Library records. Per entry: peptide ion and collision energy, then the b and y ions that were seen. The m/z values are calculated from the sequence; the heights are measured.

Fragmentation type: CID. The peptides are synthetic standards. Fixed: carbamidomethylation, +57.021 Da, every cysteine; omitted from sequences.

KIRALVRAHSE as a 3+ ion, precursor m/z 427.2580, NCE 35
148.060	15.58 <y1>
222.098	0.17 <y4++>
235.092	34.94 <y2>
235.166	34.94 <b4++>
242.186	0.19 <b2>
291.708	1.93 <b5++>
300.148	0.78 <y5++>
341.242	4.88 <b6++>
349.683	18.27 <y6++>
398.287	5.93 <b3>
406.225	26.27 <y7++>
419.293	19.69 <b7++>
443.188	1.83 <y4>
454.811	5.08 <b8++>
469.325	0.31 <b4>
519.794	11.19 <y9++>
523.341	100.00 <b9++>
566.857	65.09 <b10++>
576.336	67.09 <y10++>
599.290	2.12 <y5>
681.477	0.51 <b6>
698.358	0.86 <y6>
811.442	0.27 <y7>
837.578	0.44 <b7>
882.479	0.08 <y8>
908.615	0.15 <b8>
1045.674	0.09 <b9>

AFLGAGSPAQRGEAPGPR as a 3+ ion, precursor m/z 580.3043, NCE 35
165.100	0.03 <y3++>
175.119	0.28 <y1>
213.627	0.28 <y4++>
219.113	9.24 <b2>
249.145	0.13 <y5++>
272.172	0.22 <y2>
329.193	0.22 <y3>
332.197	7.57 <b3>
342.177	0.20 <y7++>
389.218	2.94 <b4>
420.228	0.81 <y8++>
426.246	2.19 <y4>
460.255	13.55 <b5>
484.257	0.66 <y9++>
497.283	1.75 <y5>
517.277	3.56 <b6>
519.776	0.52 <y10++>
557.294	1.75 <b12++>
568.302	14.43 <y11++>
604.309	2.71 <b7>
611.818	6.90 <y12++>
621.815	0.84 <b13++>
626.326	0.70 <y6>
640.329	66.50 <y13++>
657.333	3.17 <b14++>
675.847	20.79 <y14++>
683.347	1.32 <y7>
701.362	0.72 <b8>
704.358	100.00 <y15++>
734.371	0.32 <b16++>
760.900	49.07 <y16++>
772.399	0.47 <b9>
834.434	0.39 <y17++>
839.448	0.19 <y8>
900.457	0.21 <b10>
967.507	0.06 <y9>
1038.544	0.01 <y10>
1056.558	0.02 <b11>
1113.580	0.07 <b12>
1135.597	0.05 <y11>
1242.623	0.02 <b13>
1313.660	0.09 <b14>

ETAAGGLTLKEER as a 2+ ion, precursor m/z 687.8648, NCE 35
231.098	4.21 <b2>
302.135	5.54 <b3>
304.162	60.64 <y2>
373.172	2.91 <b4>
388.219	2.47 <y6++>
430.193	1.93 <b5>
433.204	28.47 <y3>
444.761	2.06 <y7++>
473.272	9.14 <y8++>
487.215	1.56 <b6>
501.783	35.94 <y9++>
536.288	1.64 <b11++>
537.301	60.89 <y10++>
561.299	37.43 <y4>
572.820	100.00 <y11++>
600.299	6.01 <b7>
623.344	47.71 <y12++>
674.383	29.37 <y5>
701.346	2.70 <b8>
775.431	77.93 <y6>
814.430	5.73 <b9>
888.515	21.08 <y7>
942.525	6.59 <b10>
945.536	42.14 <y8>
1002.558	97.12 <y9>
1071.568	50.34 <b11>
1073.595	29.22 <y10>
1144.632	20.54 <y11>
1200.611	14.37 <b12>
1245.680	1.23 <y12>

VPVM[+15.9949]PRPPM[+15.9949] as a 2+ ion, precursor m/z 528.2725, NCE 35
166.053	6.91 <y1>
197.128	8.53 <b2>
263.106	1.19 <y2>
296.197	5.97 <b3>
307.160	0.93 <y5++>
348.697	1.33 <b6++>
360.159	4.64 <y3>
380.678	11.97 <y6++>
397.223	1.05 <b7++>
430.212	5.47 <y7++>
443.232	18.58 <b4>
478.738	100.00 <y8++>
516.260	2.01 <y4>
540.285	0.15 <b5>
613.313	70.07 <y5>
696.386	11.27 <b6>
760.348	21.28 <y6>
793.439	0.36 <b7>
859.416	12.50 <y7>
890.492	4.82 <b8>
956.469	1.44 <y8>

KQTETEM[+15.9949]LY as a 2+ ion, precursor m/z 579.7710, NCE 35
182.081	26.95 <y1>
244.129	0.65 <b4++>
257.161	4.66 <b2>
295.165	43.75 <y2>
358.208	8.04 <b3>
359.174	2.10 <b6++>
432.692	18.12 <b7++>
442.201	20.59 <y3>
487.251	25.83 <b4>
489.234	82.47 <b8++>
571.243	68.75 <y4>
588.299	9.16 <b5>
672.291	20.07 <y5>
717.341	22.03 <b6>
801.333	8.48 <y6>
864.377	93.70 <b7>
902.381	11.08 <y7>
977.461	100.00 <b8>
1030.440	0.40 <y8>

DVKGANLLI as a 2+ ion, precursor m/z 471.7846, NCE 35
132.102	0.01 <y1>
215.103	3.68 <b2>
245.186	7.29 <y2>
293.153	0.01 <b6++>
343.198	2.82 <b3>
349.695	13.01 <b7++>
358.270	1.78 <y3>
400.219	0.29 <b4>
406.237	100.00 <b8++>
414.271	0.44 <y8++>
543.350	0.19 <y5>
585.299	4.05 <b6>
600.372	2.02 <y6>
698.383	52.39 <b7>
728.466	10.63 <y7>
811.467	41.58 <b8>
827.535	0.02 <y8>

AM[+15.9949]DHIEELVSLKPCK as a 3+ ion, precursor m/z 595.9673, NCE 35
219.080	1.41 <b2>
236.086	0.38 <b4++>
266.649	0.05 <y4++>
292.628	0.49 <b5++>
307.143	2.87 <y2>
323.191	3.01 <y5++>
334.107	3.25 <b3>
357.150	2.83 <b6++>
366.707	30.35 <y6++>
404.196	40.87 <y3>
416.241	17.52 <y7++>
421.671	6.96 <b7++>
471.166	5.50 <b4>
472.784	18.93 <y8++>
478.213	25.63 <b8++>
527.747	10.58 <b9++>
532.291	23.13 <y4>
537.305	4.53 <y9++>
571.263	9.28 <b10++>
584.250	14.64 <b5>
601.826	2.96 <y10++>
645.375	18.95 <y5>
658.368	16.20 <y11++>
691.853	1.14 <b12++>
713.292	5.47 <b6>
726.898	25.54 <y12++>
732.407	100.00 <y6>
740.379	1.17 <b13++>
784.411	60.84 <y13++>
820.395	8.20 <b14++>
831.476	24.32 <y7>
842.335	38.77 <b7>
857.929	0.93 <y14++>
944.560	2.33 <y8>
955.419	55.32 <b8>
1054.487	14.56 <b9>
1073.602	1.17 <y9>
1141.519	3.90 <b10>
1202.645	0.63 <y10>
1254.604	2.31 <b11>
1315.729	0.42 <y11>
1382.698	0.60 <b12>

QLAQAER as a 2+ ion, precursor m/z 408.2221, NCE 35
175.119	40.19 <y1>
242.150	14.14 <b2>
252.132	3.23 <y4++>
287.651	12.72 <y5++>
304.162	18.96 <y2>
313.187	17.87 <b3>
344.193	5.61 <y6++>
375.199	100.00 <y3>
441.246	4.76 <b4>
503.257	20.29 <y4>
512.283	2.19 <b5>
574.294	38.65 <y5>
641.325	14.77 <b6>
687.378	4.53 <y6>

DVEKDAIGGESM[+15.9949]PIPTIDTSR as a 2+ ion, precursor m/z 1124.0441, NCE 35
344.145	0.46 <b3>
363.199	10.13 <y3>
472.240	2.65 <b4>
478.226	9.03 <y4>
551.257	0.11 <b11++>
573.795	0.32 <y10++>
587.267	9.17 <b5>
591.310	4.60 <y5>
617.311	0.51 <y11++>
658.304	5.80 <b6>
673.301	0.36 <b13++>
681.832	0.18 <y12++>
692.357	2.13 <y6>
710.343	0.32 <y13++>
729.843	1.17 <b14++>
771.388	16.89 <b7>
778.369	0.52 <b15++>
789.410	100.00 <y7>
795.396	0.29 <y15++>
828.410	2.60 <b8>
885.431	1.84 <b9>
885.435	1.84 <b17++>
888.428	1.28 <y17++>
902.494	3.17 <y8>
942.948	0.72 <b18++>
952.475	6.54 <y18++>
993.472	1.04 <b19++>
999.547	51.86 <y9>
1014.474	11.08 <b10>
1016.996	4.77 <y19++>
1036.988	0.67 <b20++>
1066.531	15.49 <y20++>
1101.506	6.55 <b11>
1146.582	5.96 <y10>
1233.614	18.38 <y11>
1248.541	12.55 <b12>
1345.594	1.78 <b13>
1362.657	4.14 <y12>
1419.678	11.85 <y13>
1458.678	35.08 <b14>
1476.700	42.55 <y14>
1555.731	1.49 <b15>
1589.784	9.03 <y15>
1656.779	1.18 <b16>
1660.821	10.75 <y16>
1769.863	4.65 <b17>
1775.848	5.41 <y17>
1884.890	8.69 <b18>
1903.943	0.38 <y18>
1985.937	0.87 <b19>

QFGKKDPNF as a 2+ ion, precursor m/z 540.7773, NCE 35
166.086	6.42 <y1>
231.129	7.88 <b4++>
276.134	3.03 <b2>
280.129	5.93 <y2>
295.176	2.83 <b5++>
333.156	2.62 <b3>
374.703	1.67 <y6++>
377.182	100.00 <y3>
401.216	2.89 <b7++>
403.214	4.05 <y7++>
458.238	52.88 <b8++>
461.251	3.12 <b4>
476.748	18.08 <y8++>
492.209	7.32 <y4>
589.346	1.84 <b5>
620.304	6.20 <y5>
704.373	36.08 <b6>
801.425	1.51 <b7>
805.420	14.10 <y7>
915.468	8.15 <b8>
952.489	4.19 <y8>

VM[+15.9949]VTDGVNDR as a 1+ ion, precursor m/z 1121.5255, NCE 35
346.180	0.06 <b3>
404.189	0.19 <y3>
447.227	0.19 <b4>
503.257	0.15 <y4>
560.279	100.00 <y5>
562.254	0.61 <b5>
619.276	0.44 <b6>
675.306	1.79 <y6>
718.344	1.44 <b7>
776.353	0.50 <y7>
832.387	0.23 <b8>
875.422	2.71 <y8>
947.414	3.56 <b9>
1022.457	1.05 <y9>

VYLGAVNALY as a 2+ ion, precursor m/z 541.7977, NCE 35
182.081	50.20 <y1>
263.139	3.11 <b2>
295.165	6.79 <y2>
366.202	2.98 <y3>
376.223	4.50 <b3>
433.245	1.72 <b4>
480.245	64.36 <y4>
504.282	13.49 <b5>
579.314	10.13 <y5>
603.350	90.33 <b6>
650.351	1.06 <y6>
707.372	3.33 <y7>
717.393	3.46 <b7>
788.430	8.56 <b8>
820.456	1.64 <y8>
901.514	100.00 <b9>
983.520	0.12 <y9>

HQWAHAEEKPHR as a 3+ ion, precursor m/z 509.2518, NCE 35
175.119	10.77 <y1>
205.119	1.34 <y3++>
226.606	1.09 <b3++>
262.124	0.66 <b4++>
266.125	12.03 <b2>
269.166	2.23 <y4++>
312.178	0.72 <y2>
330.654	16.20 <b5++>
333.688	4.33 <y5++>
366.172	10.69 <b6++>
398.209	3.31 <y6++>
409.231	45.83 <y3>
430.694	17.61 <b7++>
433.728	20.70 <y7++>
452.204	3.85 <b3>
495.215	17.94 <b8++>
502.257	22.40 <y8++>
523.241	8.11 <b4>
537.326	20.76 <y4>
537.776	20.76 <y9++>
559.262	19.37 <b9++>
607.789	4.62 <b10++>
630.815	100.00 <y10++>
660.300	9.04 <b5>
666.368	12.92 <y5>
676.318	28.34 <b11++>
694.845	60.06 <y11++>
731.337	3.28 <b6>
795.411	15.06 <y6>
860.380	5.77 <b7>
866.448	9.69 <y7>
989.422	5.78 <b8>
1003.507	1.20 <y8>
1074.544	0.39 <y9>
1117.517	0.24 <b9>
1214.570	0.33 <b10>

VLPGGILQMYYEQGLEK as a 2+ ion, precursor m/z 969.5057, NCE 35
276.155	0.08 <y2>
310.213	0.03 <b3>
367.234	0.01 <b4>
389.239	0.14 <y3>
424.255	0.32 <b5>
446.261	1.04 <y4>
515.248	0.01 <y8++>
537.340	1.13 <b6>
574.320	1.01 <y5>
650.424	1.31 <b7>
703.362	1.57 <y6>
778.482	1.27 <b8>
786.392	0.09 <y13++>
814.903	0.04 <y14++>
863.429	100.00 <y15++>
866.425	2.69 <y7>
909.523	1.91 <b9>
919.971	1.22 <y16++>
1029.489	3.66 <y8>
1072.586	1.77 <b10>
1160.529	3.10 <y9>
1235.649	1.00 <b11>
1288.588	2.89 <y10>
1364.692	0.79 <b12>
1401.672	2.99 <y11>
1492.750	0.80 <b13>
1514.756	0.23 <y12>
1549.772	0.22 <b14>
1571.777	0.30 <y13>
1628.799	0.35 <y14>
1662.856	0.32 <b15>
1725.852	0.88 <y15>
1791.899	0.37 <b16>